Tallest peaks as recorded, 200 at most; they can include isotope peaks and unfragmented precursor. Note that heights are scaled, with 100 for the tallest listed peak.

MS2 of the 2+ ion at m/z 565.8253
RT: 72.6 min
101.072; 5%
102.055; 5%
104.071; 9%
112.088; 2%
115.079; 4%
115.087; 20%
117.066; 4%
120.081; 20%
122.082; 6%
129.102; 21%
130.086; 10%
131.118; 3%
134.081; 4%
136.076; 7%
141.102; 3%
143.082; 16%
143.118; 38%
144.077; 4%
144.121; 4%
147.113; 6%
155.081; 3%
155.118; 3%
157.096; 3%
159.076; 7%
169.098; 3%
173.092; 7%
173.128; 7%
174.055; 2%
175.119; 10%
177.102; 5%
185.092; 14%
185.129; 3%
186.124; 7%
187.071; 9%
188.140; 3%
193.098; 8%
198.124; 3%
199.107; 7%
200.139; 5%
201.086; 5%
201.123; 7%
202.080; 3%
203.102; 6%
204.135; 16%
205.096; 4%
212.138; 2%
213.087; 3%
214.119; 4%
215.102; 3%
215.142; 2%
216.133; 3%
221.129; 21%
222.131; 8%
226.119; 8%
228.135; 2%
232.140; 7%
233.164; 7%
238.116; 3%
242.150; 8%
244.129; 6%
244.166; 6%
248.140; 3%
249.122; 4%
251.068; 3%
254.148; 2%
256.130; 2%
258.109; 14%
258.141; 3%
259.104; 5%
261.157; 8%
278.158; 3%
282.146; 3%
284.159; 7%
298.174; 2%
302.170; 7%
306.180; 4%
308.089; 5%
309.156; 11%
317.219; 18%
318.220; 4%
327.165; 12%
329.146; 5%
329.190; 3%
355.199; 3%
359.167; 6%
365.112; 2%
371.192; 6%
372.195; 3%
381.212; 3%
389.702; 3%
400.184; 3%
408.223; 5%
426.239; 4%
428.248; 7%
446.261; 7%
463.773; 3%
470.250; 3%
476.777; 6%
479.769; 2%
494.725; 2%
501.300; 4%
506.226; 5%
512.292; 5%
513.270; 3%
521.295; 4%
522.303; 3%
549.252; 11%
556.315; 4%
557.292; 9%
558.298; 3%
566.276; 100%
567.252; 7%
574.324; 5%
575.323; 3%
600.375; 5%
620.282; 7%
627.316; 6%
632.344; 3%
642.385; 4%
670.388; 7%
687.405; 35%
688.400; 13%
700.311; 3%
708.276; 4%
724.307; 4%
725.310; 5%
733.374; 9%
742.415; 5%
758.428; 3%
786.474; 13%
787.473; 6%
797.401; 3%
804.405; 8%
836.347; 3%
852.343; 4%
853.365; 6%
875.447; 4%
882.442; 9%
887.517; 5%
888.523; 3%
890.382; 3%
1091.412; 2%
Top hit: no confident match
Observed mass: 1129.636 Da

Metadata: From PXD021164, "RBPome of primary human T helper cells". The sample was prepared from Homo sapiens. The study maps RNA-binding proteins (the RBPome) of primary T helper cells by UV crosslinking followed by oligo-dT RNA interactome capture and orthogonal organic phase separation. This human RNA interactome capture subset compares UV-crosslinked with non-crosslinked CD4+ T cell blasts cultured under TH0 conditions from separate donors, plus one induced regulatory T cell sample. Sample details: material: CD4+ T helper cells (TH0 culture); treatment: UV crosslinking; extract: oligo-dT RNA interactome capture eluate, RNase treated. Digestion of the proteins employed trypsin. Setup: Q Exactive HF, HCD.